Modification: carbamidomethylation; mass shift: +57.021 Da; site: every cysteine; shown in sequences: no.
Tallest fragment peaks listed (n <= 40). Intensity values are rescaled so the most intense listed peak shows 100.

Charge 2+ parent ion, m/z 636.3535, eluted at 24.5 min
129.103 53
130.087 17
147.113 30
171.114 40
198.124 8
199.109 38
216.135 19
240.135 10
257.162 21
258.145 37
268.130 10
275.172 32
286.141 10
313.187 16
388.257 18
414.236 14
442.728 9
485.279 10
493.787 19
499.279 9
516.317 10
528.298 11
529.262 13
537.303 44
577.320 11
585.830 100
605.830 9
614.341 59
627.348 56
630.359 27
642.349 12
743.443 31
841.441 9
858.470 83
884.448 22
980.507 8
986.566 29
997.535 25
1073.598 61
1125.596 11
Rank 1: TPSKDINQLQK (confidence 99%)
Modifications: none
Molecular formula: C54H94N16O19
Monoisotopic mass: 1270.6881 Da
Precursor mass error: +3.4 ppm
Species: Homo sapiens
Observed mass: 1270.692 Da
Order not shown by the fragments: none
Peak labels:
ion	m/z
y1-H2O	129.103
y1-NH3	130.087
y1	147.113
a2	171.114
int(SK-H2O)	198.124
b2	199.109
int(SK)	216.135
y2-H2O	257.162
a3	258.145
b3-H2O	268.130
y2	275.172
b3	286.141
int(PSK)	313.187
y3	388.257
b4	414.236
b8++	442.728
y8-NH3++	485.279
y8++	493.787
y4	516.317
y9-H2O++	528.298
b5	529.262
y9++	537.303
y10-NH3++	577.320
y10++	585.830
precursor-H2O++	627.348
y5	630.359
b6	642.349
y6	743.443
y7-NH3	841.441
y7	858.470
b8	884.448
b9-NH3	980.507
y8	986.566
b9	997.535
y9	1073.598
b10	1125.596

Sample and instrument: The sample was taken from Homo sapiens. Note that fragmentation was by HCD.